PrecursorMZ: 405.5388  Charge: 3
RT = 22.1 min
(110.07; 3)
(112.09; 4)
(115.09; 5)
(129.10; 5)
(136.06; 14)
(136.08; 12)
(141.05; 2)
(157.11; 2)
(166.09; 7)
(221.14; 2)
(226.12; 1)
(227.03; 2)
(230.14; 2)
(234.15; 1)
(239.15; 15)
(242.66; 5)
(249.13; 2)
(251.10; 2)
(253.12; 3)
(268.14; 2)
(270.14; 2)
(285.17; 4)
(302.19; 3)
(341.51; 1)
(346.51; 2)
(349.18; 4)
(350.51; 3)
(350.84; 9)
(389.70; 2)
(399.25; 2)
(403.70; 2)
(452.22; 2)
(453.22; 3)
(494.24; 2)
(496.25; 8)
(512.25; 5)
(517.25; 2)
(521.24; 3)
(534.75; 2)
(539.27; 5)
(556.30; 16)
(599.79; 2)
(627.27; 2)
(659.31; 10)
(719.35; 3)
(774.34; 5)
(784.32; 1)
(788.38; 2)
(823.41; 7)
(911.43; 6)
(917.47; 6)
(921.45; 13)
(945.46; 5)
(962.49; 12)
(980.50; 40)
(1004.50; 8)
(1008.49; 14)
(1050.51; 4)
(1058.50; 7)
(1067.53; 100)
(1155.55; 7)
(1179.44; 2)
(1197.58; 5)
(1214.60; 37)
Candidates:
#1 RQRDYSRSF 99%
Modified residues: none
Formula: C51H79N19O16
Precursor error: -0.5 ppm
Matched intensity: 32%
From protein: FERM domain-containing protein 4B (FRMD4B, Q9Y2L6)
Residues: 849-857
Species: Homo sapiens
Residues whose order the peaks leave open: none
Fragment matches: Imm-R-NH3 = 112.09; Imm-Y = 136.08; y1 = 166.09; b3 2+ = 221.14; y2 = 253.12; b2-NH3 = 268.14; b4-NH3 2+ = 270.14; b2 = 285.17; b6 2+ = 403.70; y4 = 496.25; y8-NH3 2+ = 521.24; b4-NH3 = 539.27; b4 = 556.30; y5 = 659.31; b5 = 719.35; y6 = 774.34; b6-H2O = 788.38; b7-NH3 = 945.46; b7 = 962.49; y8 = 1058.50; prec = 1214.60

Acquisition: Species: Homo sapiens. Experimental condition: material: lung tumor tissue; clinical group: non-small cell lung carcinoma; extract: MHC class I immunoprecipitation (W6/32), eluted peptides. Which protease was used? None; the peptides were measured undigested. The spectra were recorded on orbitrap.